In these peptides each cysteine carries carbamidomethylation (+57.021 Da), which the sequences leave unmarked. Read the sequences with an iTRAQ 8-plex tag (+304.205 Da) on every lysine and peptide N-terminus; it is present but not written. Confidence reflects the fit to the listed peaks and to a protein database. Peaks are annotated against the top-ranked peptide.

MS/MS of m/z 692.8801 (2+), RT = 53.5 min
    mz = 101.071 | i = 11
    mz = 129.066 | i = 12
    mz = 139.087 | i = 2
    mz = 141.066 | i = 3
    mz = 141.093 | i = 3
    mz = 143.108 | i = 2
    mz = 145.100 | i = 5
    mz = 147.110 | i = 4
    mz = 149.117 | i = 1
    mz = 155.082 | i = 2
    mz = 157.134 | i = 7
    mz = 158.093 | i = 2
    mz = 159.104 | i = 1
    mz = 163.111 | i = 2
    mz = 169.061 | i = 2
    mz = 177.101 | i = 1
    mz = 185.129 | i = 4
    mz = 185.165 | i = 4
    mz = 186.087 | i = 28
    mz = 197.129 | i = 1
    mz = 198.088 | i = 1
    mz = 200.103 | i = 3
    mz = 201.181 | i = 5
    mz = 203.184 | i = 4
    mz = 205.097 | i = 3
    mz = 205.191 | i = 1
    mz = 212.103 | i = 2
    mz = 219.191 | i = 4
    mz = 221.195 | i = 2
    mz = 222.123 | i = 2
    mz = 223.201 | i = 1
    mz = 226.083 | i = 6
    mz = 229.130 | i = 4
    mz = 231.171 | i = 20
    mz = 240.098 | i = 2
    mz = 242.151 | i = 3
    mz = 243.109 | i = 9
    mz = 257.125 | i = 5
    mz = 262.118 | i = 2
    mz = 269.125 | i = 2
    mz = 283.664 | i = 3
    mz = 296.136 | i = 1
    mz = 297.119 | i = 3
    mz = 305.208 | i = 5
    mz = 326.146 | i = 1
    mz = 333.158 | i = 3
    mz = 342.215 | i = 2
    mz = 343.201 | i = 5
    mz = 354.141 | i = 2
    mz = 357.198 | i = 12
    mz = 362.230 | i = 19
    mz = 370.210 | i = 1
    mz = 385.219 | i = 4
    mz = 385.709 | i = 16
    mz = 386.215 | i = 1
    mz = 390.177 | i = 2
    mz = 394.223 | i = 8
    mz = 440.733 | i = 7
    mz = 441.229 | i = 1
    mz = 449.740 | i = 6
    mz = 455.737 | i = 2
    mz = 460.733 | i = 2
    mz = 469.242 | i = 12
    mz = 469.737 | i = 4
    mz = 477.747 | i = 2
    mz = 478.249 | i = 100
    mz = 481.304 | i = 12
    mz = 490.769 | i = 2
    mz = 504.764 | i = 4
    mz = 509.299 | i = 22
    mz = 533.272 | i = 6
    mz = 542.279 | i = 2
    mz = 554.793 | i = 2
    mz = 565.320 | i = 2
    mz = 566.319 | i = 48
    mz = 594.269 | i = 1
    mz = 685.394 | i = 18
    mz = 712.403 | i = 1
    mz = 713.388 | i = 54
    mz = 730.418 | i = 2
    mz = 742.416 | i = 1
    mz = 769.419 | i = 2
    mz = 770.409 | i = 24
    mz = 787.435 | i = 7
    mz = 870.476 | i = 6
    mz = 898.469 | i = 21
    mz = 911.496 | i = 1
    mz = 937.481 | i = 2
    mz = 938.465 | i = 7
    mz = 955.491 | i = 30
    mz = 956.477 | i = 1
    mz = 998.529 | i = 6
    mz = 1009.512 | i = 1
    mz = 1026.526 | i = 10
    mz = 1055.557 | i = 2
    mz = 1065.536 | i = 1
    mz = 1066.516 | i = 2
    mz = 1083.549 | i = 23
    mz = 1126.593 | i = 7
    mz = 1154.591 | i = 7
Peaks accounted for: 231.171 = y2+ +LV; 362.230 = b1+ +G; 509.299 = b2+ +F; 566.319 = b3+ +G; 713.388 = b4+ +F; 770.409 = b5+ +G; 898.469 = b6+ +Q; 955.491 = b7+ +G; 1026.526 = b8+ +A; 1083.549 = b9+ +G; 1154.591 = b10+ +A; 937.481 = b7-H2O+; 938.465 = b7-NH3+; 1065.536 = b9-H2O+; 1066.516 = b9-NH3+; 481.304 = a2+; 685.394 = a4+; 742.416 = a5+; 870.476 = a6+; 998.529 = a8+; 1055.557 = a9+; 1126.593 = a10+; 129.066 = internal GA; 157.134 = internal AL-CO; 158.093 = internal GQ-CO; 177.101 = internal FG-CO; 185.129 = internal AL; 186.087 = internal GQ; 200.103 = internal AGA; 205.097 = internal FG; 242.151 = internal GAL; 243.109 = internal GQG; 257.125 = internal QGA; 262.118 = internal GFG; 390.177 = internal GFGQ; 101.071 = imm Q
Leading candidate: GFGFGQGAGALV - 99%
Mods: only the fixed ones
Molecular formula: C57[13C]7H97N16[15N]O17
Theoretical neutral mass: 1383.7454 Da
Error: +0.2 ppm
Matched intensity: 59%
Bond coverage: 10 of 11
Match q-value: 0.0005
Organism: Capra hircus
Measured neutral mass: 1383.746 Da
Peptide ends: one end was not made by the enzyme
Order taken from the database: L11-V12

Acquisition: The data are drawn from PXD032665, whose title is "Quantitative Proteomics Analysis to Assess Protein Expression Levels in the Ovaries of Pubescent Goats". Source organism: Capra hircus. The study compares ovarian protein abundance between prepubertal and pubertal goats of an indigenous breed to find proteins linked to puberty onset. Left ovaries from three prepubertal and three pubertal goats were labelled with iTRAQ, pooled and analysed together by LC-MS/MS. Protein digestion was performed with trypsin. Recorded on Q Exactive HF.